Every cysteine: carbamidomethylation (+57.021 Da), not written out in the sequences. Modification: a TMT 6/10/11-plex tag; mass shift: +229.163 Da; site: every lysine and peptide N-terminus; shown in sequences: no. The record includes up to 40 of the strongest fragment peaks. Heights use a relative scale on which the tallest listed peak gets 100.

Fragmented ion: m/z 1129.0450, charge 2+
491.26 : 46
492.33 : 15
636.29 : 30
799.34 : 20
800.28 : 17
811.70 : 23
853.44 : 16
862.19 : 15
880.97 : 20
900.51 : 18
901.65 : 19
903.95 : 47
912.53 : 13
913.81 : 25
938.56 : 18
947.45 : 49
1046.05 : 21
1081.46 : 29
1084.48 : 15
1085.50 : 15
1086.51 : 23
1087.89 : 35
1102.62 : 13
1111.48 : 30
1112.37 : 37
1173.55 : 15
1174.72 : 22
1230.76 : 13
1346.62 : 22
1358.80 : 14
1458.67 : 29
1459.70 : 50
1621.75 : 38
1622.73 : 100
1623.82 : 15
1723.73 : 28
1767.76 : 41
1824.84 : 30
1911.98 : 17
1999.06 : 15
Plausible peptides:
#1 NFPPSQDASGDLYTTSSQL | probable, 90%
Modified residues: only the fixed ones
Formula: C95[13C]4H150N23[15N]O36
Calculated monoisotopic mass: 2256.0749 Da
Mass error: +0.2 ppm
Intensity explained: 25%
Measured neutral mass: 2256.075 Da
Termini: one end was not made by the enzyme
Order not shown by the fragments: N1-F2, P3-Q6, D7-A8, G10-D11, T14-L19
Fragment ions:
  491.26 b2
  1621.75 b13
  636.29 y6
  1458.67 b12
  1086.51 b8
  799.34 y7
  900.51 b6
  1173.55 b9
  492.33 b2 M+1
  1084.48 y10
  912.53 y8

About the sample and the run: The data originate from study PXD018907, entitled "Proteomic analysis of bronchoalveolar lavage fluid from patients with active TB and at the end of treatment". The sample was taken from Homo sapiens. Experimental condition: material: bronchoalveolar lavage fluid supernatant; mixed groups: active TB pretreatment and end of treatment in one TMT set; extract: albumin and IgG depleted, C18 StageTip fractionated peptides; fraction: fraction 3. Digestion: trypsin. Spectra were recorded on Orbitrap Fusion Lumos using CID fragmentation. The fragment scans are low resolution (about ±0.5 m/z).